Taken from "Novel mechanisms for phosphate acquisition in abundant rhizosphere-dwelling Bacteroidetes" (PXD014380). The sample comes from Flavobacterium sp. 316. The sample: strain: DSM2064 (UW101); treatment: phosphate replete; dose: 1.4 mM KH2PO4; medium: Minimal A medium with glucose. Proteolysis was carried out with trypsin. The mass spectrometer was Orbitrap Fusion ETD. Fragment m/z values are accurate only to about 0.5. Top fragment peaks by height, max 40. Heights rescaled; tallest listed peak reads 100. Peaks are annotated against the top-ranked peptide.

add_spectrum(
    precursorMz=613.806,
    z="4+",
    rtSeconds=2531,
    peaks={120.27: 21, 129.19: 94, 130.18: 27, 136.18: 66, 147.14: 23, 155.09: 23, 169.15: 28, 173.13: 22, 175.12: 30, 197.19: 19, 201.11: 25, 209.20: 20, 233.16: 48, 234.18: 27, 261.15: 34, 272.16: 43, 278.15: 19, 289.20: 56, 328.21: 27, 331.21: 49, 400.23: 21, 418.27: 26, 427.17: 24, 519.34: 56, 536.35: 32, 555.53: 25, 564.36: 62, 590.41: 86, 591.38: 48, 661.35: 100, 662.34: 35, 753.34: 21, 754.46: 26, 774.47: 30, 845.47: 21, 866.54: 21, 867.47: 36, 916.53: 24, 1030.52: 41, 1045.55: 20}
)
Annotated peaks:
y6 or b6 661.35
y5 590.41
b5 or y16(3+) 564.36
y2 289.20
y4 519.34
b6(2+) or y6(2+) 331.21
y2-NH3 272.16
y1 175.12
y7 774.47
a3 328.21
y3 418.27
b10(2+) 555.53
b2-H2O 201.11
y9 916.53
b4 427.17
y3-H2O 400.23
immonium F 120.27
y8 845.47
y10 1045.55
Matches:
* MSHAHPTFAEAVKEAALAATENR - confident, 99%
Modifications: none | Formula: C105H166N32O34S | Calculated monoisotopic mass: 2451.1965 Da | Share of listed intensity explained: 51% | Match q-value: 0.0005 | Residues the ladder does not order: M1-A4, H5-E10, A11-K13, L17-A18